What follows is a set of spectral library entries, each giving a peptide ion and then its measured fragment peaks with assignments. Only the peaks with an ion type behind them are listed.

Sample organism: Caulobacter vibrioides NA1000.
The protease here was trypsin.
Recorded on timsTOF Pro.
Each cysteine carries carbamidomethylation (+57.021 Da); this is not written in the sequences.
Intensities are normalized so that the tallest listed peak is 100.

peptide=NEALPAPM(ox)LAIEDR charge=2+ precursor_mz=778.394
216.0997 [3.4] <a2+>
226.0791 [5.9] <b2-H2O+>
227.0656 [7.6] <b2-NH3+>
244.0921 [53.2] <b2+>
272.1356 [2.2] <y2-H2O+>
287.1359 [5.3] <a3+>
290.1442 [8.8] <y2+>
297.1186 [6.2] <b3-H2O+>
298.1054 [5.8] <b3-NH3+>
315.1294 [93.6] <b3+>
410.2024 [3.1] <b4-H2O+>
411.1865 [6.7] <b4-NH3+>
419.1868 [3.5] <y3+>
428.2142 [41.0] <b4+>
507.2568 [1.9] <b5-H2O+>
508.2413 [3.1] <b5-NH3+>
516.2675 [2.9] <y9++>
532.2722 [7.1] <y4+>
564.7906 [38.2] <y10++>
579.2777 [3.1] <b6-NH3+>
596.3004 [11.4] <b6+>
621.3361 [8.7] <y11++>
896.4858 [5.9] <y8-CH4SO+>
960.4817 [52.6] <y8+>
1064.5793 [25.1] <y10-CH4SO+>
1128.5732 [100.0] <y10+>
1241.6641 [5.0] <y11+>
Estimated probability: 99%

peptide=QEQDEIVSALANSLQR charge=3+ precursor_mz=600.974
240.0990 [7.7] <b2-H2O+>
273.1161 [4.9] <internal-ANS>
286.1466 [4.5] <y2-NH3+>
303.1753 [8.6] <y2+>
358.1576 [7.6] <internal-DEI>
373.1312 [27.5] <internal-EQD>
386.1607 [4.6] <b3+>
392.7170 [13.2] <y7-NH3++>
401.2328 [4.2] <y7++>
416.2582 [21.1] <y3+>
484.1607 [13.6] <b4-NH3+>
486.2668 [4.1] <y4-NH3+>
503.2919 [24.5] <y4+>
599.3208 [7.0] <y5-H2O+>
612.2282 [13.3] <b5-H2O+>
613.2034 [13.1] <b5-NH3+>
617.3359 [75.2] <y5+>
630.2388 [66.1] <b5+>
671.3435 [18.7] <y6-NH3+>
688.3743 [100.0] <y6+>
725.3181 [23.5] <b6-H2O+>
726.2932 [4.3] <b6-NH3+>
743.3153 [38.4] <b6+>
784.4337 [6.7] <y7-NH3+>
801.4485 [9.6] <y7+>
842.3887 [12.7] <b7+>
872.4841 [4.7] <y8+>
911.4093 [50.6] <b8-H2O+>
959.5361 [40.9] <y9+>
Estimated probability: 99%

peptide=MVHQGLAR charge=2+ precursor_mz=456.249
203.1226 [24.3] <a2+>
390.7268 [28.7] <y7++>
416.2574 [35.6] <y4+>
436.2289 [12.9] <internal-HQGL>
544.3207 [100.0] <y5+>
681.3805 [81.7] <y6+>
763.4114 [18.3] <y7-NH3+>
Estimated probability: 98%

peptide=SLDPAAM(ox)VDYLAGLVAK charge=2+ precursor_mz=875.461
284.1266 [3.1] <internal-DPA>
316.1504 [8.2] <b3+>
317.2180 [1.7] <y3+>
355.1626 [10.6] <internal-DPAA>
387.1679 [3.7] <internal-PAAM(ox)>
413.2051 [3.3] <b4+>
484.2373 [7.7] <b5+>
487.3239 [8.4] <y5+>
555.2758 [17.3] <b6+>
558.3614 [8.4] <y6+>
601.2661 [4.3] <internal-PAAM(ox)VD>
671.4420 [2.3] <y7+>
702.3073 [7.6] <b7+>
801.3849 [2.7] <b8+>
834.5065 [4.3] <y8+>
843.4570 [7.2] <precursor-CH4SO++>
949.5291 [2.5] <y9+>
1048.6035 [6.9] <y10+>
1195.6432 [7.2] <y11+>
1266.6746 [3.8] <y12+>
1434.7698 [100.0] <y14+>
1485.7952 [3.3] <y15-CH4SO+>
1549.7972 [35.7] <y15+>
Estimated probability: 99%

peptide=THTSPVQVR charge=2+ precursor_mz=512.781
211.1183 [1.1] <a2+>
221.1024 [1.2] <b2-H2O+>
239.1127 [24.4] <b2+>
322.1504 [2.1] <b3-H2O+>
325.1862 [3.0] <internal-PVQ>
340.1618 [10.8] <b3+>
385.2213 [1.8] <y3-NH3+>
402.2464 [1.9] <y3+>
409.1828 [4.3] <b4-H2O+>
427.1942 [2.6] <b4+>
501.3160 [2.8] <y4+>
581.3434 [3.6] <y5-NH3+>
598.3668 [34.4] <y5+>
623.3129 [1.0] <b6+>
667.3871 [1.8] <y6-H2O+>
668.3767 [3.5] <y6-NH3+>
685.3992 [54.2] <y6+>
751.3746 [2.0] <b7+>
768.4351 [14.6] <y7-H2O+>
786.4472 [100.0] <y7+>
905.4954 [20.3] <y8-H2O+>
923.5055 [22.3] <y8+>
1024.5527 [52.4] <precursor+>
Estimated probability: 99%